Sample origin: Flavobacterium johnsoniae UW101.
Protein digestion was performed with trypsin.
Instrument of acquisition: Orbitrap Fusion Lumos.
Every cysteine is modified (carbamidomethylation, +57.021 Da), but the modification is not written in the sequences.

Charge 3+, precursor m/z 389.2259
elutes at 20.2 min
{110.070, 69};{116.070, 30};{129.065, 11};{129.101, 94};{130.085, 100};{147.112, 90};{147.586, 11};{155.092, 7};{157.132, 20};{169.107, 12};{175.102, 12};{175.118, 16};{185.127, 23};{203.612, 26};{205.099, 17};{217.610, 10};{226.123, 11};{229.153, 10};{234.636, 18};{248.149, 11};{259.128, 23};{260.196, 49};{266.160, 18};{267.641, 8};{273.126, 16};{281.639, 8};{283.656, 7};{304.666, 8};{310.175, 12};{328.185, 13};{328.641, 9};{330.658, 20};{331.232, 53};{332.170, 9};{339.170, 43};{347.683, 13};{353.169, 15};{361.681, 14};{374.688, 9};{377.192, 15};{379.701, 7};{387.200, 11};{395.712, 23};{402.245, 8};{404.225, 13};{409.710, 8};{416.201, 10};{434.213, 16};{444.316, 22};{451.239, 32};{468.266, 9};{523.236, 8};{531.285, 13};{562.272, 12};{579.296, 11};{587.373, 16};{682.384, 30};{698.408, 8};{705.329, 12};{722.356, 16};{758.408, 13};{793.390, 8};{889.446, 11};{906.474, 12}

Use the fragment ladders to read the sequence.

The precursor has m/z 389.2259 and charge 3+, which gives a neutral mass of 1164.656 Da.

y fragments, read from the C-terminus, starting with one water and one proton (19.018):
y1 147.112: +128.094 = K
y2 260.196: +113.084 = L/I
y3 331.232: +71.036 = A
y4 444.316: +113.084 = L/I
y5 587.373: +143.057 = E(+14.02)
Last y -> MH+ (whole peptide): 578.29 = residues left unassigned

b series read N-terminus first; origin at a proton (1.007):
b2 266.160: +265.153 = a gap consistent with H + K
b4 451.239: +185.079 = a gap consistent with A + N, or G + Q
b5 579.296: +128.057 = Q
b6 722.356: +143.060 = E(+14.02)
b8 906.474: +184.118 = a gap consistent with A + L/I
From the final b ion to the full peptide (MH+, water subtracted): 241.18 = a gap consistent with K + L/I

What the steps support is [265.153][185.079]QE[+14.0157]LALK; they leave the rest open. Any L could be I.

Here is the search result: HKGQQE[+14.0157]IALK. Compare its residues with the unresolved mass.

265.153: HK, 265.154 by calculation
185.079: GQ, 185.080 by calculation
The whole peptide comes to 1164.662 Da, against 1164.656 measured.

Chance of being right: 90%
Peak assignments: 147.112 y(1), 260.196 y(2), 331.232 y(3), 444.316 y(4), 587.373 y(5), 266.160 b(2), 451.239 b(4), 226.123 b(4)++, 579.296 b(5), 722.356 b(6), 361.681 b(6)++, 906.474 b(8), 129.101 y(1)-H2O, 130.085 y(1)-NH3, 698.408 y(6)-NH3, 248.149 b(2)-H2O, 434.213 b(4)-NH3, 217.610 b(4)-NH3++, 562.272 b(5)-NH3, 281.639 b(5)-NH3++, 705.329 b(6)-NH3, 353.169 b(6)-NH3++, 409.710 b(7)-NH3++, 889.446 b(8)-NH3, 157.132 internal-IA-CO, 185.127 internal-IA, 310.175 internal-E[+14.0157]IA-H2O, 328.185 internal-E[+14.0157]IA, 110.070 imm. H